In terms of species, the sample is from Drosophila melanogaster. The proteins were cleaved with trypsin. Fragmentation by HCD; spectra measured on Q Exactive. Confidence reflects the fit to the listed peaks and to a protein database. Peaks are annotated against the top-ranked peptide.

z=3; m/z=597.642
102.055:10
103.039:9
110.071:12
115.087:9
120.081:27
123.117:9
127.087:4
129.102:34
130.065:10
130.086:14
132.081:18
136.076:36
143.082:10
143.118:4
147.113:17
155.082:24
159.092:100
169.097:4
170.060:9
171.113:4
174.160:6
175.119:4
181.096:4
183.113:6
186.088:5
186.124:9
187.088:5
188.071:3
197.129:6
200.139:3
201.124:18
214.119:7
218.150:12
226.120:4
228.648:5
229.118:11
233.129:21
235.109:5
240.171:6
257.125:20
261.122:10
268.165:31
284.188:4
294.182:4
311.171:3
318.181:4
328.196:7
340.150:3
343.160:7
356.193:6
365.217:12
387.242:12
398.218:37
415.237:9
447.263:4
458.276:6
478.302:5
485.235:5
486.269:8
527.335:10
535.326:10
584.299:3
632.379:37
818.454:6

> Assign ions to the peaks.
* 147.11 = y1 +K
* 218.15 = y2 +A
* 365.22 = y3 +F
* 183.11 = y3++
* 478.30 = y4 +L
* 535.33 = y5 +G
* 268.17 = y5++
* 632.38 = y6 +P
* 818.45 = y7 +W
* 143.08 = b2 +AA
* 257.13 = b3 +N
* 356.19 = b4 +V
* 485.24 = b5 +E
* 584.30 = b6 +V
* 129.10 = y1-H2O
* 130.09 = y1-NH3
* 200.14 = y2-H2O
* 201.12 = y2-NH3
* 115.09 = a2
* 328.20 = a4
* 127.09 = int(PG-CO)
* 143.12 = int(GL-CO)
* 155.08 = int(PG)
* 171.11 = int(GL)
* 186.09 = int(AN)
* 186.12 = int(NV-CO)
* 214.12 = int(NV)
* 229.12 = int(VE)
* 233.13 = int(PY-CO)
* 261.12 = int(PY)
* 318.18 = int(GLF)
* 343.16 = int(NVE)
* 415.24 = int(PGLF)
* 486.27 = int(PGLFA)
* 102.06 = imm(E)
* 120.08 = imm(F)
* 136.08 = imm(Y)
* 159.09 = imm(W)

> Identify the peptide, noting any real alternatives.
AANVEVEPYWPGLFAK 0.99

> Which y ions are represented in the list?
y1, y2, y3, y4, y5, y6 and y7.

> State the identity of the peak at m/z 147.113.
m/z 147.113 is identified as y1, representing the last residue (K), charge 1+.

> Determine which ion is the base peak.
m/z: 159.092 | Ion: imm(W) | Description: the immonium ion of tryptophan